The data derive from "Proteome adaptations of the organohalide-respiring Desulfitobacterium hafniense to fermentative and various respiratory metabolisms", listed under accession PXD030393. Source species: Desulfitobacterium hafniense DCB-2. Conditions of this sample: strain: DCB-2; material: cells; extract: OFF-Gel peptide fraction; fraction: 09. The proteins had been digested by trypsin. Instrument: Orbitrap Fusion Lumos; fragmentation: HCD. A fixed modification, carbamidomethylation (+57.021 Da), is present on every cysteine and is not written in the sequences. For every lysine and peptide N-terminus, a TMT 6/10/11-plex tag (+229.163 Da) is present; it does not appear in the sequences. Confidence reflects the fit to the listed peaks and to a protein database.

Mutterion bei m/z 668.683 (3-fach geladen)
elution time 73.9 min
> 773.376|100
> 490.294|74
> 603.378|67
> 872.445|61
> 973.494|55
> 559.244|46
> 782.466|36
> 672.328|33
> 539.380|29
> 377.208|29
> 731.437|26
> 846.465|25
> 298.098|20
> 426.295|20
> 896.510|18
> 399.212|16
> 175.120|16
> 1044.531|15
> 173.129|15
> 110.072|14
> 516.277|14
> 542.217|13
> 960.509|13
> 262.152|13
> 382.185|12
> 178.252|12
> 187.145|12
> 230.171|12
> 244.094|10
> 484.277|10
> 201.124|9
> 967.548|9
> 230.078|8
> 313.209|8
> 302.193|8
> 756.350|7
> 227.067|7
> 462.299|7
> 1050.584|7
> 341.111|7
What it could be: {"M(ox)LLQDNATVTICHSR": 0.99}
Mods: oxidation on M1 | Chemical formula: C80[13C]4H143N24[15N]O27S2 | Monoisotopic mass: 2003.0131 Da | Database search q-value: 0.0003 | Protein: Bifunctional protein FolD 1 (folD1, Q24ZZ6) | Protein's organism: Desulfitobacterium hafniense | Specificity: one end was not made by the enzyme | Residues the ladder does not order: none
Peak labels: 110.07 [imm H] | 173.13 [internal-TV-CO] | 175.12 [y1] | 201.12 [internal-TV] | 230.08 [internal-DN] | 230.17 [cleaved tag] | 244.09 [internal-QD] | 262.15 [y2] | 298.10 [internal-CH] | 377.21 [b1] | 382.19 [y3-NH3] | 399.21 [y3] | 426.30 [b2-CH4SO] | 462.30 [a2] | 490.29 [b2] | 539.38 [b3-CH4SO] | 542.22 [y4-NH3] | 559.24 [y4] | 603.38 [b3] | 672.33 [y5] | 731.44 [b4] | 756.35 [y6-NH3] | 773.38 [y6] | 782.47 [b5-CH4SO] | 846.47 [b5] | 872.45 [y7] | 896.51 [b6-CH4SO] | 960.51 [b6] | 967.55 [b7-CH4SO] | 973.49 [y8] | 1044.53 [y9]